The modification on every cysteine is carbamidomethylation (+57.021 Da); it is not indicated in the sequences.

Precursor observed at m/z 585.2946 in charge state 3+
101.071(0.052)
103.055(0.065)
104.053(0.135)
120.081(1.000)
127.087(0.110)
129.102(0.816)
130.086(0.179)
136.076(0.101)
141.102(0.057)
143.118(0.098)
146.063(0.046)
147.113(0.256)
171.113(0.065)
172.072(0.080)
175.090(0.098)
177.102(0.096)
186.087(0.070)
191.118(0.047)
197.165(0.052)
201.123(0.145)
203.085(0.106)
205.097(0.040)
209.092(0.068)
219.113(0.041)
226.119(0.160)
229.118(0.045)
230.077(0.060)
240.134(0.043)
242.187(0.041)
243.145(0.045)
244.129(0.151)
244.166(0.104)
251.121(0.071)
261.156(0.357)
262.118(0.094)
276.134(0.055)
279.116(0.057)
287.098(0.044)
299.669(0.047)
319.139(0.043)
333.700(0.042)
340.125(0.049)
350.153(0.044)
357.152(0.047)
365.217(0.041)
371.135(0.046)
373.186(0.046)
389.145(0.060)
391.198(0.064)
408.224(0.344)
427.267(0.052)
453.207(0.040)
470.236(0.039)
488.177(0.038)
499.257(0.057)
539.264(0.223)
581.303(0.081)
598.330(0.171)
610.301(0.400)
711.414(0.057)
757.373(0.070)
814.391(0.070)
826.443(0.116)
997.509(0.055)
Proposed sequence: KLGQNGLDNGFAMFNK, probability 0.99
PTMs: none
Chemical formula: C77H120N22O23S
Theoretical neutral mass: 1752.8617 Da
Explained intensity: 85%
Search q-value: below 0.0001
Source protein: Peroxisomal acyl-coenzyme A oxidase 3 (Acox3, Q9EPL9)
Location: 250-265
Protein's organism: Mus musculus
Neutral mass: 1752.862 Da
Ion assignments:
147.113  y1
261.156  y2
408.224  y3
539.264  y4
610.301  y5
757.373  y6
814.391  y7
242.187  b2
427.267  b4
598.330  b6
299.669  b6++
711.414  b7
826.443  b8
997.509  b10
499.257  b10++
129.102  y1-H2O
130.086  y1-NH3
243.145  y2-H2O
244.129  y2-NH3
391.198  y3-NH3
141.102  b3-H2O++
581.303  b6-NH3
143.118  int(LG-CO)
171.113  int(LG)
172.072  int(NG)
175.090  int(AM-CO)
177.102  int(GF-CO)
186.087  int(GQ)
191.118  int(FA-CO)
201.123  int(LD-CO)
203.085  int(AM)
205.097  int(GF)
219.113  int(FA)
229.118  int(LD)
230.077  int(DN)
251.121  int(MF-CO)
262.118  int(FN)
276.134  int(GFA)
279.116  int(MF)
287.098  int(DNG)
319.139  int(NGF)
350.153  int(FAM)
357.152  int(GQNG)
101.071  immonium Q
104.053  immonium M
120.081  immonium F

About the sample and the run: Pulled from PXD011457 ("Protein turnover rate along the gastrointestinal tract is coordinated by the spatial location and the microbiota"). Taxonomy: Mus musculus. Sample details: fraction: SAX fraction pH 11. Protease for the digest: trypsin. Fragmentation method: HCD.